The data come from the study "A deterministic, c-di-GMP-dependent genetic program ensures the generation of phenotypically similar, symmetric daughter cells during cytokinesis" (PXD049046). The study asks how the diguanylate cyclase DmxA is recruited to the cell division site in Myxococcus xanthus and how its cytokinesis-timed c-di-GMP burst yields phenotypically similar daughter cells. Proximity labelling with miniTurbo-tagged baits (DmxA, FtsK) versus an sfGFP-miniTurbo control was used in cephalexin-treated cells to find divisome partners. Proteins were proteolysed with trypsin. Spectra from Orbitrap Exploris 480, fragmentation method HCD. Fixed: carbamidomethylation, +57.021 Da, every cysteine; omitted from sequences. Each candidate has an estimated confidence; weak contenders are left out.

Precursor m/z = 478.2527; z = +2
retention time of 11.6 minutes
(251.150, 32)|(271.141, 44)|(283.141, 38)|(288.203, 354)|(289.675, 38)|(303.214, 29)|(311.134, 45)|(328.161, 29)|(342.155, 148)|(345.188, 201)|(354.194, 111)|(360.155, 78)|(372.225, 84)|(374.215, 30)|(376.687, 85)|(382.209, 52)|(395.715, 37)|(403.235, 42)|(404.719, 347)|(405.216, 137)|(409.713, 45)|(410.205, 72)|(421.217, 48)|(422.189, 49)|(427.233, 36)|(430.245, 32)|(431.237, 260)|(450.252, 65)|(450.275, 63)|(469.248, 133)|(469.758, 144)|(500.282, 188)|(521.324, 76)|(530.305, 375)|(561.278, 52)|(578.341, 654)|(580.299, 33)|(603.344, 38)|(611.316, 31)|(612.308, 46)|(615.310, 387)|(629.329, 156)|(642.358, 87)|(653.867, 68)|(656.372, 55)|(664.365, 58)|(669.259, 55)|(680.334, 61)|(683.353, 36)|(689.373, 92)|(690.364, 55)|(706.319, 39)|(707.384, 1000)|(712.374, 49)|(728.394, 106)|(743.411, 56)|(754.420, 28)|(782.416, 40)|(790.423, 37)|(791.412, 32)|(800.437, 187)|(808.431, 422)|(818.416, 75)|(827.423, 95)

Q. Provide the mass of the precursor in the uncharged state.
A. Take the m/z, subtract 1.00728, multiply what remains by 2, and you get 954.491 Da.

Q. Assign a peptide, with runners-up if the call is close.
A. FTEGAFRK
Certainty: 99%

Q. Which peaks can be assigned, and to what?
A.
  289.675 y(5)(2+)
  303.214 y(2)
  345.188 y(6)-18(2+)
  354.194 y(6)(2+)
  360.155 b(3)-18
  395.715 y(7)-18(2+)
  404.719 y(7)(2+)
  469.248 parent-18(2+)
  521.324 y(4)
  578.341 y(5)
  689.373 y(6)-18
  690.364 y(6)-17
  707.384 y(6)
  790.423 y(7)-18
  791.412 y(7)-17
  808.431 y(7)
Likely interfering peptide: GVGNVVGGAAR, charge 2, m/z 478.77; its peaks: b(4) 328.161, y(4) 374.215, b(5) 427.233, y(5) 431.237, y(6) 530.305, y(8) 743.411, b(10) 782.416, y(9) 800.437